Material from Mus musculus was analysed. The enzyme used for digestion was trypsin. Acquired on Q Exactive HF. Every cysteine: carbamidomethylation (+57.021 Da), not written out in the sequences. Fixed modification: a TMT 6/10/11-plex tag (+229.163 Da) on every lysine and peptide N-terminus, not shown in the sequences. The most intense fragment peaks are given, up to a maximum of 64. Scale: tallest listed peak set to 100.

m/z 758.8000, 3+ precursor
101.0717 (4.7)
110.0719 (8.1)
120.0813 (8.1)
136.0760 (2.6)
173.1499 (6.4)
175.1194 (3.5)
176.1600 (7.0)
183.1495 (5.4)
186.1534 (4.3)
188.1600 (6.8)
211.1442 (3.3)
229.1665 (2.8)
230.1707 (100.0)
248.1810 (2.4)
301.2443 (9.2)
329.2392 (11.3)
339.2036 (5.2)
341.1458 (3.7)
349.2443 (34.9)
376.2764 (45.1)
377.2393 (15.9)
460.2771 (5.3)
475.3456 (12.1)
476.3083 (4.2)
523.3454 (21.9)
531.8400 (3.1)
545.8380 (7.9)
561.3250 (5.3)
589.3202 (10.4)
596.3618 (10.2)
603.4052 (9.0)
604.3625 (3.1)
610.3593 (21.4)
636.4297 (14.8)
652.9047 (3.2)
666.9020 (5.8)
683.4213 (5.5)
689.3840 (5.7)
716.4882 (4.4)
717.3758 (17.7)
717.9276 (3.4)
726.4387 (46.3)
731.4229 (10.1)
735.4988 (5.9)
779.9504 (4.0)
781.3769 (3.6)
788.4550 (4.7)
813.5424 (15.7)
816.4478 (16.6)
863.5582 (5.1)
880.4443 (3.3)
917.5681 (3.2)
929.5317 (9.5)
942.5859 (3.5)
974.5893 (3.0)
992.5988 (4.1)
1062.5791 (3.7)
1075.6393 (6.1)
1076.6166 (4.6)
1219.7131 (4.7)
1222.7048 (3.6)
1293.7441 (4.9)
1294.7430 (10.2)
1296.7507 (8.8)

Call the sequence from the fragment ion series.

Precursor record: m/z 758.8000 | charge 3+ | neutral mass 2273.378 Da.

y series read C-terminus first; origin at water plus a proton (19.018):
y1 376.2764: +357.2586 = K(+229.16)
y2 475.3456: +99.0692 = V
y3 603.4052: +128.0596 = Q
y4 716.4882: +113.0830 = L/I
y5 813.5424: +97.0542 = P
y6 942.5859: +129.0435 = E
Between the last y ion and the whole peptide (MH+): 1331.80 = a gap, not read here

b ladder as read from the N-terminus, with a proton (1.007) as the base:
b1 329.2392: +328.2319 = V with the terminal +229.16
b2 476.3083: +147.0691 = F
b3 604.3625: +128.0542 = Q
b ion 1219.7131: +615.3506 = a gap, not read here

Across the two ladders, b 1219.7131 to the complement of y 942.5859: 113.09 = L/I

What the steps support is VFQ(615.3506 Da)LEPLQVK; they leave the rest open. L stands for leucine or isoleucine, which have the same mass.

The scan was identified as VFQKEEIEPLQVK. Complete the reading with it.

Gap 615.3506 -> K[TMT6plex]EE (615.343)
Calculated mass 2273.360 Da; observed 2273.378 Da.

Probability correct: 99%
Fragment annotation: 230.1707 -> cleaved tag, 376.2764 -> y1, 610.3593 -> b6++, 813.5424 -> y5, 475.3456 -> y2, 329.2392 -> b1, 731.4229 -> b8++, 301.2443 -> a1, 603.4052 -> y3, 120.0813 -> immonium F, 545.8380 -> b5++, 666.9020 -> b7++, 339.2036 -> internal PLQ, 101.0717 -> immonium Q, 1219.7131 -> b6, 716.4882 -> y4, 476.3083 -> b2, 779.9504 -> b9++, 942.5859 -> y6, 604.3625 -> b3